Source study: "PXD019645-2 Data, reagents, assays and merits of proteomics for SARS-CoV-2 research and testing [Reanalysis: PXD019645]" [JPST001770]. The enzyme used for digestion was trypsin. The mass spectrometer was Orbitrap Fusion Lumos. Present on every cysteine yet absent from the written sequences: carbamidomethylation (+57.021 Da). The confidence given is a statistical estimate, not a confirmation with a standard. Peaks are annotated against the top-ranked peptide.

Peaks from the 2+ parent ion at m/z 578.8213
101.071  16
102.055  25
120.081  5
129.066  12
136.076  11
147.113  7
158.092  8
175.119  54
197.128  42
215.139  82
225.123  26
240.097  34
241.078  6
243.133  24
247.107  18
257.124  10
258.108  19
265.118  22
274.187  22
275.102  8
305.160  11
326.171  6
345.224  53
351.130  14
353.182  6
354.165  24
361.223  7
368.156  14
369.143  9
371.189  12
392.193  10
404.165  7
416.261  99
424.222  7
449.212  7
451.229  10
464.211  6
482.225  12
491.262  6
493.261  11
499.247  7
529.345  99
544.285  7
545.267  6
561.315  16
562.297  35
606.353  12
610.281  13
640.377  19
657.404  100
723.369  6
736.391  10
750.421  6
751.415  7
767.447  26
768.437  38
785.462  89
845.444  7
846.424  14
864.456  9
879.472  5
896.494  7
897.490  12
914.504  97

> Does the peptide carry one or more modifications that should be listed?
No, nothing to report.

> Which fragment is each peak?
{"y1": 175.119, "y2": 274.187, "y3": 345.224, "y4": 416.261, "y5": 529.345, "y6": 657.404, "y7": 785.462, "y8": 914.504, "b2": 243.133, "y1-NH3": 158.092, "y6-NH3": 640.377, "y7-NH3": 768.437, "y8-H2O": 896.494, "b2-H2O": 225.123, "b3-H2O": 354.165, "b4-H2O": 482.225, "b5-H2O": 610.281, "b6-H2O": 723.369, "a1": 102.055, "a2": 215.139, "EQ-H2O internal": 240.097, "QQ internal": 257.124, "EQ internal": 258.108, "LEQ-H2O internal": 353.182, "LEQ internal": 371.189, "LEQQ internal": 499.247, "imm Q": 101.071}

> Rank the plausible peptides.
ELEQQLAAVR
P(correct): 0.99

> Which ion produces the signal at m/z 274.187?
At m/z 274.187: y2, corresponding to the last 2 residues (VR), charge 1+.